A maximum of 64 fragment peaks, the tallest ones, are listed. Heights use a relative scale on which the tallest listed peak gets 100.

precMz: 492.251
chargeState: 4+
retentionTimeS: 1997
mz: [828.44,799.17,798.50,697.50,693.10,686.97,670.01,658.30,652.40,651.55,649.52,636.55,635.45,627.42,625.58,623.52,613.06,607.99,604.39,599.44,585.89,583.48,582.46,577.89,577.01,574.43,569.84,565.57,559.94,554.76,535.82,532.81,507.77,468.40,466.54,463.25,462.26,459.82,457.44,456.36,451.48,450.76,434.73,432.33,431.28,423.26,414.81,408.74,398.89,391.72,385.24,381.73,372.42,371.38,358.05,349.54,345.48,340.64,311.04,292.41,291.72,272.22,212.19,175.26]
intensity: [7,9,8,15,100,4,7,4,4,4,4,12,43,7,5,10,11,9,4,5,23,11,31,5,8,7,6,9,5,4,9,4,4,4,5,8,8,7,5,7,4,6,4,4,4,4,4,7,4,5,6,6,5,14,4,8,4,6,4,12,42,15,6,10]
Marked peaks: no assignments
Sequences that fit: no reliable match
Measured neutral mass: 1964.975 Da

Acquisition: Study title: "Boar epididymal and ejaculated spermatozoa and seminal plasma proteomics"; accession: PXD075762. The sample is from Sus scrofa domesticus. The sample: strain: Pietrain; material: ejaculated spermatozoa; health: mature fertile; fraction: gel band 19; extract: SDS extraction, SDS-PAGE in-gel tryptic digest. Cleavage enzyme: trypsin. Which instrument and fragmentation? LTQ Orbitrap Velos and CID. Fragments were measured at unit resolution, so match them within 0.5 m/z.